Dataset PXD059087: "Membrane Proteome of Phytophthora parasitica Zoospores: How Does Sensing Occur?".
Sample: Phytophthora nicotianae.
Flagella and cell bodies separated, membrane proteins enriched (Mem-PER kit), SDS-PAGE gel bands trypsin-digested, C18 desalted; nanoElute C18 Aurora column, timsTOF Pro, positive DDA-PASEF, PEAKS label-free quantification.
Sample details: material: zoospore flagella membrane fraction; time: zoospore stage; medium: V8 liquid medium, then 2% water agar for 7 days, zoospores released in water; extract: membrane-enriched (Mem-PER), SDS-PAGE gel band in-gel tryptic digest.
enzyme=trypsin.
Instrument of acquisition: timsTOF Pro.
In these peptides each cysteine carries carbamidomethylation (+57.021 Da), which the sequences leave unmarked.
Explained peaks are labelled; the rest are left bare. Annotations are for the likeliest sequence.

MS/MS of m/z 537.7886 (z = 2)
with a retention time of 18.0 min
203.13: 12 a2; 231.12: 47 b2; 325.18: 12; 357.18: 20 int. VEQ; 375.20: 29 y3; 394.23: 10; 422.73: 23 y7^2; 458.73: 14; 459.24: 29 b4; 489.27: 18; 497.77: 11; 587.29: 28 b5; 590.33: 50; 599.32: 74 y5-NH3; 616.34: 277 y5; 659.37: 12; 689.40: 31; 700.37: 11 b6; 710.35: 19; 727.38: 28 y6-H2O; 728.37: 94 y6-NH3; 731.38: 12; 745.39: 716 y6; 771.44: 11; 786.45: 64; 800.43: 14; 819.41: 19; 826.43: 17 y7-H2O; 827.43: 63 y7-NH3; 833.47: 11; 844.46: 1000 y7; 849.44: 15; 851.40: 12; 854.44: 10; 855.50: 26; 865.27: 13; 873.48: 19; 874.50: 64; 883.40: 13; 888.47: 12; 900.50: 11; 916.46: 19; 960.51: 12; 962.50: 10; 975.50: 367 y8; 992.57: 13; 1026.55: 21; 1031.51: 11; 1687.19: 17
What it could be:
  VMVEQLEAR - 0.99
Mass error: +8.1 ppm; Matched intensity: 82%; Observed mass: 1073.563 Da